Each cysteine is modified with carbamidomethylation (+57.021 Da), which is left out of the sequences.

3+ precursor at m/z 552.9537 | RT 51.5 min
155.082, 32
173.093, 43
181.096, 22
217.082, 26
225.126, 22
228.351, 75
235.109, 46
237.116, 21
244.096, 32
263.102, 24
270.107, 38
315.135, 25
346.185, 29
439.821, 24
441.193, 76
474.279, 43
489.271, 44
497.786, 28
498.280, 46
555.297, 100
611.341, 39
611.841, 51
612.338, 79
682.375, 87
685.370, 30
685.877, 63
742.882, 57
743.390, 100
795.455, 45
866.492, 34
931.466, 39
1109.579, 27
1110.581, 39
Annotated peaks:
155.08	b2-18
173.09	b2
217.08	int TD
235.11	int DF-28
263.10	int DF
270.11	b3-18
346.19	y3
474.28	y4
489.27	y9-17^2+
497.79	y9^2+
555.30	y10^2+
611.34	y5
611.84	y11^2+
682.38	y6
685.37	y12^2+
742.88	y13^2+
743.39	y13^2+ 13C
795.46	y7
866.49	y8
1109.58	y10
Potential peptides:
* ATDFIDQALAHKNGR (near certain, 99%)
Elemental formula: C71H113N23O23 | Calculated mass: 1655.8380 Da | Mass error: +0.8 ppm | Share of listed intensity explained: 62% | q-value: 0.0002 | Source protein: Dual specificity protein phosphatase 3 (Dusp3, Q9D7X3) | Protein positions: 105-119 | Precursor neutral mass: 1655.839 Da

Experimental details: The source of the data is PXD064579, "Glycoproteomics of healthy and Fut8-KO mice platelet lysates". Species sampled: Mus musculus. The sample: material: platelet lysate; extract: HILIC glycopeptide enrichment of tryptic peptides. Digestion: trypsin. The measurements used Orbitrap Exploris 480 as the mass spectrometer and HCD for fragmentation.